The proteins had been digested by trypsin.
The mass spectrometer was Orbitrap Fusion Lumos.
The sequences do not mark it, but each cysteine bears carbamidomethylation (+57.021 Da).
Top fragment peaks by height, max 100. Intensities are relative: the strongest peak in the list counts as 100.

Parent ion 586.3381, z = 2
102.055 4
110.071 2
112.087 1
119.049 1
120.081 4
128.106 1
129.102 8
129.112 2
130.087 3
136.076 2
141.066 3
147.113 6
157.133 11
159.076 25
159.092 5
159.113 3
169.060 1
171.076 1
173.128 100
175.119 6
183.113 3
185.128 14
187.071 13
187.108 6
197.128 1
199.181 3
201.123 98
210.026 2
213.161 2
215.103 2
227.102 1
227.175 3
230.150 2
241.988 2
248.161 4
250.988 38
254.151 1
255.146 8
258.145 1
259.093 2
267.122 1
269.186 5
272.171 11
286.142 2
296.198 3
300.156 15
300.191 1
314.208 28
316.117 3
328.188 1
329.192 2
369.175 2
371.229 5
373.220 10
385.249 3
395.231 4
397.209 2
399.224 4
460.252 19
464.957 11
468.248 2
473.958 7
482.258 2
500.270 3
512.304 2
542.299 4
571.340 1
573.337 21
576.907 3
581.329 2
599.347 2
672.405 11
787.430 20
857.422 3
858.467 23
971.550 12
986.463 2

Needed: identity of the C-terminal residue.
Arginine, written R.

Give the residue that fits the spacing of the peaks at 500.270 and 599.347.
Difference 99.077, in line with valine (V) (residue mass 99.068).

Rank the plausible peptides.
SLLADVLSTPR - 99%

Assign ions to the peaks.
175.119: y1+, 272.171: y2+, 373.220: y3+, 460.252: y4+, 573.337: y5+, 672.405: y6+, 787.430: y7+, 858.467: y8+, 971.550: y9+, 201.123: b2+, 314.208: b3+, 385.249: b4+, 500.270: b5+, 599.347: b6+, 255.146: y2-NH3+, 328.188: y6-NH3++, 183.113: b2-H2O+, 296.198: b3-H2O+, 482.258: b5-H2O+, 581.329: b6-H2O+, 173.128: a2+, 157.133: internal LA-CO, 159.076: internal AD-CO, 185.128: internal LA, 187.071: internal AD, 187.108: internal DV-CO, 199.181: internal LL-CO, 213.161: internal VL, 215.103: internal DV, 227.175: internal LL, 286.142: internal ADV, 300.156: internal LAD, 300.191: internal VLS, 399.224: internal LADV, 112.087: immonium R-NH3, 129.112: immonium R

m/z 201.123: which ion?
The identity of the m/z 201.123 peak is b2+: the first 2 residues (SL), charge 1+.

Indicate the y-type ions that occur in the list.
y1, y2, y3, y4, y5, y6, y7, y8 and y9.

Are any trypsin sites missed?
None were missed.